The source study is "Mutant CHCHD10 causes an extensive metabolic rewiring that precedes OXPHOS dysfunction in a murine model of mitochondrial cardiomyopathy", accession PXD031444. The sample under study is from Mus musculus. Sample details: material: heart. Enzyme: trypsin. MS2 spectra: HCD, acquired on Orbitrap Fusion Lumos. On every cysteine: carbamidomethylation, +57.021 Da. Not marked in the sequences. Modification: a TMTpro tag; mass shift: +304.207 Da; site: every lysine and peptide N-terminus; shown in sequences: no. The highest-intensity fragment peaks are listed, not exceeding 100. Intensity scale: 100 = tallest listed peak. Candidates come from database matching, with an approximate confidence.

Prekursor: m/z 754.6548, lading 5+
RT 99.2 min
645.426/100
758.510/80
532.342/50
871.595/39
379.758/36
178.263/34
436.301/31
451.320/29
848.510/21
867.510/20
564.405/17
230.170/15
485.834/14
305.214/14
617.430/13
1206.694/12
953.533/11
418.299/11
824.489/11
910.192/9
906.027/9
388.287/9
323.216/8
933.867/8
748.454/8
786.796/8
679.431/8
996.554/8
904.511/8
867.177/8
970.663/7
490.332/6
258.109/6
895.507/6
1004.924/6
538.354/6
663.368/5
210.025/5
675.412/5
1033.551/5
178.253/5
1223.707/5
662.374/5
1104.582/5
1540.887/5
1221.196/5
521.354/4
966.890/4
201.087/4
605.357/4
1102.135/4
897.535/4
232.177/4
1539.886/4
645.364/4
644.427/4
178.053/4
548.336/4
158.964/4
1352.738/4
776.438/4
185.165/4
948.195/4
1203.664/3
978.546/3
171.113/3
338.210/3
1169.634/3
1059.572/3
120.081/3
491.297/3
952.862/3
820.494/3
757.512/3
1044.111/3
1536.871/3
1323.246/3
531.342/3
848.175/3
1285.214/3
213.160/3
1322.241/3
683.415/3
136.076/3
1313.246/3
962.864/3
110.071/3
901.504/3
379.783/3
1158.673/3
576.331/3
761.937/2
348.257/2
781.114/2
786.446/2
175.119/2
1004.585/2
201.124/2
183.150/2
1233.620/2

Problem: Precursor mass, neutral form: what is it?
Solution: Subtract 1.00728 from the m/z and multiply the result by 5: 3768.238 Da.

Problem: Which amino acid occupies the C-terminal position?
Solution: K (lysine).

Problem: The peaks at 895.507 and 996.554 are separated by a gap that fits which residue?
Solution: Gap of 101.047 observed, consistent with residue mass 101.048 for threonine (T).

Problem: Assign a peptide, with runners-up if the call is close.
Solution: LNIIIVAEGAIDKN[+0.9840]GKPITSEDIK (95%)

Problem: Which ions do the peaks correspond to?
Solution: 451.320 y(1) +K; 564.405 y(2) +I; 679.431 y(3) +D; 895.507 y(5) +SE; 996.554 y(6) +T; 1206.694 y(8) +PI; 848.510 y(10)(2+) +GK; 906.027 y(11)(2+) +N[+0.9840]; 748.454 y(12)(3+) +K; 786.796 y(13)(3+) +D; 824.489 y(14)(3+) +I; 848.175 y(15)(3+) +A; 867.177 y(16)(3+) +G; 910.192 y(17)(3+) +E; 933.867 y(18)(3+) +A; 966.890 y(19)(3+) +V; 1004.585 y(20)(3+) +I; 418.299 b(1) +L; 532.342 b(2) +N; 645.426 b(3) +I; 758.510 b(4) +I; 871.595 b(5) +I; 970.663 b(6) +V; 978.546 y(6)-18; 617.430 a(3); 171.113 int. VA; 185.165 int. IV-28; 201.087 int. AE; 213.160 int. IV; 258.109 int. AEG; 490.332 int. GK; 548.336 int. DK; 605.357 int. KN[+0.9840]G; 663.368 int. DKN[+0.9840]; 305.214 intact tag; 867.510 y(16)(3+)+i; 1004.924 y(20)(3+)+i

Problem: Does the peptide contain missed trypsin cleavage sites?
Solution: Missed cleavages: 1; C-terminal to K13.